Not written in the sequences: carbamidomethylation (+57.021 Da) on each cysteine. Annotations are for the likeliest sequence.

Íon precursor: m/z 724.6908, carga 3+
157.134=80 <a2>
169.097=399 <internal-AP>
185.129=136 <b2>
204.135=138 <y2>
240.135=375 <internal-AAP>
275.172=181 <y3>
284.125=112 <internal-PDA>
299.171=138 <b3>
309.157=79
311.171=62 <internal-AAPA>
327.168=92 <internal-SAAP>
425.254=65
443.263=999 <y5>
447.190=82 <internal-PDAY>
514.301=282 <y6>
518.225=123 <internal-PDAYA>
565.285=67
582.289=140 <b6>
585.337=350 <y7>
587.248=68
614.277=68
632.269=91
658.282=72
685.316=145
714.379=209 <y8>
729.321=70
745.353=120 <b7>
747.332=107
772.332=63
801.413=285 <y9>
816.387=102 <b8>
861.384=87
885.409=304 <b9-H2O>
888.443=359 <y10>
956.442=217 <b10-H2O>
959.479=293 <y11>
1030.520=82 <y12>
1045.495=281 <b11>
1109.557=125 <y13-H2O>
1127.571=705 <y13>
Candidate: IANPDAYASAAPAASSEAAPAAGK (99%)
PTMs: none | Chemical formula: C93H146N26O34 | Calculated mass: 2171.0495 Da | Error: +0.5 ppm | Cleavages seen: 16 of 23 | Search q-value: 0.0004 | Observed mass: 2171.051 Da

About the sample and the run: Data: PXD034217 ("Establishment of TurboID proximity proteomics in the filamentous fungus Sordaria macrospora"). Material from Sordaria macrospora was analysed. Sample details: material: mycelium; medium: Sordaria Westergaard's medium with 50 nM biotin and 40 mg/L arginine; time: 4 days growth; treatment: biotin boost 10 µM, 30 min; extract: biotin affinity purification (Strep-Tactin). The sample was digested using trypsin. MS/MS acquired on Q Exactive HF. Note that fragments of known charge are reported as if singly charged.